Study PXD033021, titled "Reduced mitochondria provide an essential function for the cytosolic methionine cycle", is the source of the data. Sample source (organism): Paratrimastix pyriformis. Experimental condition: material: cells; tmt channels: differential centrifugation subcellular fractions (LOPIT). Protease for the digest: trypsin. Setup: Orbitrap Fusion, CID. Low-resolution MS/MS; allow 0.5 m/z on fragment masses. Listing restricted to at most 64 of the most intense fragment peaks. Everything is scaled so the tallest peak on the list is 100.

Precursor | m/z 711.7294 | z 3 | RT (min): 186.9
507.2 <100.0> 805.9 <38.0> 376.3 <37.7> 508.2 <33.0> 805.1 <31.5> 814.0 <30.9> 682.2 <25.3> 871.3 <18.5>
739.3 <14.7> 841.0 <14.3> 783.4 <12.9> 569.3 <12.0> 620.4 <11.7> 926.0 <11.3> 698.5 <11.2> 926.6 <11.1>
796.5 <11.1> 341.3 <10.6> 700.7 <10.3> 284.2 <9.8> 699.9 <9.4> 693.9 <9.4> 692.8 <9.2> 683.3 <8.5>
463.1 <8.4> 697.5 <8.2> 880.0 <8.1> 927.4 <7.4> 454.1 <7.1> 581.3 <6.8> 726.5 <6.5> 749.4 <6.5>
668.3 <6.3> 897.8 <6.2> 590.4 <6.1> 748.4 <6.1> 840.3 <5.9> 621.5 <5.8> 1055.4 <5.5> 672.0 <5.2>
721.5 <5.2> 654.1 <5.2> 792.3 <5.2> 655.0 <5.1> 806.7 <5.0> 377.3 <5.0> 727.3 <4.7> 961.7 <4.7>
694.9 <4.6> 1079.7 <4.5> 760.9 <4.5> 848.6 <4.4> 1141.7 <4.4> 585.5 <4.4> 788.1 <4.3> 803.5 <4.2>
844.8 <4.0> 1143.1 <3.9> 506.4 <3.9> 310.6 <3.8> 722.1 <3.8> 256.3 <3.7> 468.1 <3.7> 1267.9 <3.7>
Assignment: [Acetyl]-AAVGIDLGSEVSTVATLMK[TMT6plex]
Confidence: confident
Chemical formula: C90[13C]4H162N21[15N]O31S | Precursor error: +2.9 ppm | Explained intensity: 57% | Cleavages seen: 12 of 18 | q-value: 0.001 | Source protein: 97 kDa heat shock protein (PAPYR_1497, A0ABQ8UTH8) | Location: 2-20 | Neutral mass: 2132.166 Da
Fragment ions:
507.2 <100.0>(y2+) 805.9 <38.0>(unknown) 376.3 <37.7>(y1+) 508.2 <33.0>(y2+ isotope) 805.1 <31.5>(b17-H2O++) 814.0 <30.9>(b17++) 682.2 <25.3>(b7+) 871.3 <18.5>(unknown)
739.3 <14.7>(b8+) 841.0 <14.3>(unknown) 783.4 <12.9>(y13++) 569.3 <12.0>(b6+) 620.4 <11.7>(y3+) 926.0 <11.3>(y16++) 698.5 <11.2>(unknown) 926.6 <11.1>(unknown)
796.5 <11.1>(unknown) 341.3 <10.6>(b4+) 700.7 <10.3>(unknown) 284.2 <9.8>(b3+) 699.9 <9.4>(unknown) 693.9 <9.4>(unknown) 692.8 <9.2>(unknown) 683.3 <8.5>(b7+ isotope)
463.1 <8.4>(unknown) 697.5 <8.2>(unknown) 880.0 <8.1>(unknown) 927.4 <7.4>(unknown) 454.1 <7.1>(b5+) 581.3 <6.8>(unknown) 726.5 <6.5>(y12++) 749.4 <6.5>(unknown)
668.3 <6.3>(unknown) 897.8 <6.2>(unknown) 590.4 <6.1>(unknown) 748.4 <6.1>(b16-H2O++) 840.3 <5.9>(unknown) 621.5 <5.8>(y3+ isotope) 1055.4 <5.5>(unknown) 672.0 <5.2>(unknown)
721.5 <5.2>(unknown) 654.1 <5.2>(unknown) 792.3 <5.2>(y5+) 655.0 <5.1>(unknown) 806.7 <5.0>(unknown) 377.3 <5.0>(y1+ isotope) 727.3 <4.7>(unknown) 961.7 <4.7>(unknown)
694.9 <4.6>(unknown) 1079.7 <4.5>(y8+) 760.9 <4.5>(unknown) 848.6 <4.4>(unknown) 1141.7 <4.4>(b12+) 585.5 <4.4>(unknown) 788.1 <4.3>(unknown) 803.5 <4.2>(unknown)
844.8 <4.0>(unknown) 1143.1 <3.9>(unknown) 506.4 <3.9>(unknown) 310.6 <3.8>(unknown) 722.1 <3.8>(unknown) 256.3 <3.7>(a3+) 468.1 <3.7>(unknown) 1267.9 <3.7>(unknown)